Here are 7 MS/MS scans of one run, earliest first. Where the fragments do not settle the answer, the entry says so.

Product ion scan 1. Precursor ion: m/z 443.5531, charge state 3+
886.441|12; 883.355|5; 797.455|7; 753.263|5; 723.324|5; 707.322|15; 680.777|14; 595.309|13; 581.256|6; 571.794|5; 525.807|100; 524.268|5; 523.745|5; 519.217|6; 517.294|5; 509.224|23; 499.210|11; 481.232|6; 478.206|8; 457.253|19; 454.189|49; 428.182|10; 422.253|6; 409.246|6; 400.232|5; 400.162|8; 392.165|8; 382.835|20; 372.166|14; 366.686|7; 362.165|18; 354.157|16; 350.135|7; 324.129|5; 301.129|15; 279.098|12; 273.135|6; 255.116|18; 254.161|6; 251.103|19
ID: EGGGRPGGGFGGAPR
Confidence: 60%
Alternatives: something unlisted, 40%
Explained peaks:
254.161,y2-H2O
400.232,y4
457.253,y5
571.794,y13 2+
707.322,b9-H2O

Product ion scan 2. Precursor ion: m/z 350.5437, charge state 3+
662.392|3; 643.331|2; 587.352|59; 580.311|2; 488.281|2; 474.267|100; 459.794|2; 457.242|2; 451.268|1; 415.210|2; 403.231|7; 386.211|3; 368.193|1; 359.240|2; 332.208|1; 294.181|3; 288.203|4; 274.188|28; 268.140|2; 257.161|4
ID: unidentified

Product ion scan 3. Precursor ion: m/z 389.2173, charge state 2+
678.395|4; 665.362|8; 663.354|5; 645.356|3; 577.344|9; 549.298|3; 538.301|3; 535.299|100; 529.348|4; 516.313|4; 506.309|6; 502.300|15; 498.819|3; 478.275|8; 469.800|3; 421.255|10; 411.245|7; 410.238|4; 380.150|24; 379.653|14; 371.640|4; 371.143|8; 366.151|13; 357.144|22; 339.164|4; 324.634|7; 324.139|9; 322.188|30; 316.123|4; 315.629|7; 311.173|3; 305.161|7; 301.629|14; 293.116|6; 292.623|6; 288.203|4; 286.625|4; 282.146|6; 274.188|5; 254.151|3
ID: EIGGVFR
Confidence: 85%
Alternatives: something unlisted, 15%
Mods: none
Explained peaks:
282.146,b3-H2O
305.161,y2-NH3
322.188,y2
339.164,b4-H2O
421.255,y3
478.275,y4
535.299,y5

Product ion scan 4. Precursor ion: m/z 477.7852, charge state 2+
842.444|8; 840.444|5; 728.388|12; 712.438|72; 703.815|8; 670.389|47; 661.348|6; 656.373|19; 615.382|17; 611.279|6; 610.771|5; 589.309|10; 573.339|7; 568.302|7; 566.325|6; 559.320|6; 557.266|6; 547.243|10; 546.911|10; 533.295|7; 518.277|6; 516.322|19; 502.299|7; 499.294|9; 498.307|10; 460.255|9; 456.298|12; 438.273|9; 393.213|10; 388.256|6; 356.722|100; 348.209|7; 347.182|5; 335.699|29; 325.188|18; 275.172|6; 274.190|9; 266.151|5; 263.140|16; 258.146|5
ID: ELPVQLQK
Confidence: 95%
Mods: none
Explained peaks:
258.146,y2-NH3
275.172,y2
325.188,internal PVQ
348.209,y6-NH3 2+
356.722,y6 2+
388.256,y3
438.273,internal LPVQ
498.307,y4-H2O
499.294,y4-NH3
615.382,y5
712.438,y6

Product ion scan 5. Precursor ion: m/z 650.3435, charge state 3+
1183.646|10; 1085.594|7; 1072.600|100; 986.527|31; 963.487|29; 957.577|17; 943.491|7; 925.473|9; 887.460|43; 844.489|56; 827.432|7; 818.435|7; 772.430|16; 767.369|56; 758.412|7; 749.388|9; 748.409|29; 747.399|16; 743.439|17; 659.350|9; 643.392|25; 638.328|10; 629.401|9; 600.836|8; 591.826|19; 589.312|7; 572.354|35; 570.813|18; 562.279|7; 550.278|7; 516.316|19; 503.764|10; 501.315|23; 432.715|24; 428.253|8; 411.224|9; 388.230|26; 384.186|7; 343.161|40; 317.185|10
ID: none found

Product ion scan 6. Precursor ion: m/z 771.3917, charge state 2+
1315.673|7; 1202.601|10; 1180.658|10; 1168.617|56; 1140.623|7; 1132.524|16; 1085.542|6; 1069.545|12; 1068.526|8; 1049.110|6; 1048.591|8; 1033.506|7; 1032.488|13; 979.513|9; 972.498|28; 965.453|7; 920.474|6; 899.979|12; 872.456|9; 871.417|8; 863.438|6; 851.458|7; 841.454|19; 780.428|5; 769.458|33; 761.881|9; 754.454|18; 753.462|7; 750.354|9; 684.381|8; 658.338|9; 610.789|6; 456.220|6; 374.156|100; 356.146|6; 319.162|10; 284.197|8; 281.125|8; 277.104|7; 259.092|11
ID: none found

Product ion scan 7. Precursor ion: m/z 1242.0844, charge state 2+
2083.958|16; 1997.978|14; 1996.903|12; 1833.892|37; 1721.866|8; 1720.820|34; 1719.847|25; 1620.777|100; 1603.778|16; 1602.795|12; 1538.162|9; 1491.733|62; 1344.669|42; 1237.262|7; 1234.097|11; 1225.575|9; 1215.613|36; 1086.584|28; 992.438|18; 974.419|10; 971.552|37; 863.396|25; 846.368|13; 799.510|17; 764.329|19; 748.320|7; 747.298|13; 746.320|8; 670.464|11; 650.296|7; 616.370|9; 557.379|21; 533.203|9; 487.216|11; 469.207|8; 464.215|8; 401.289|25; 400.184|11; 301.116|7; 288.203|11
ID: unknown

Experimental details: This sample is of Myxococcus xanthus DK 1622 origin. The study asks how the phosphorylated single-domain response regulator EpsW activates exopolysaccharide biosynthesis in Myxococcus xanthus. It compares whole-cell proteomes of an epsW deletion mutant and wild type, and uses MiniTurbo proximity labelling (mTurbo-EpsW versus an sfGFP-mTurbo control) in wild type, difE and difD difG mutant backgrounds to find EpsW interaction partners. Cells grown exponentially in 1% CTT broth; whole-cell SLS lysis, trypsin digest and DIA, or biotin labelling, streptavidin pull-down and on-bead digest with DDA; nanoLC C18, Orbitrap Exploris 480, HCD. Experimental condition: strain: DK1622 background; material: cells. Enzyme used for proteolysis: trypsin. How were the spectra acquired? On Orbitrap Exploris 480, using HCD.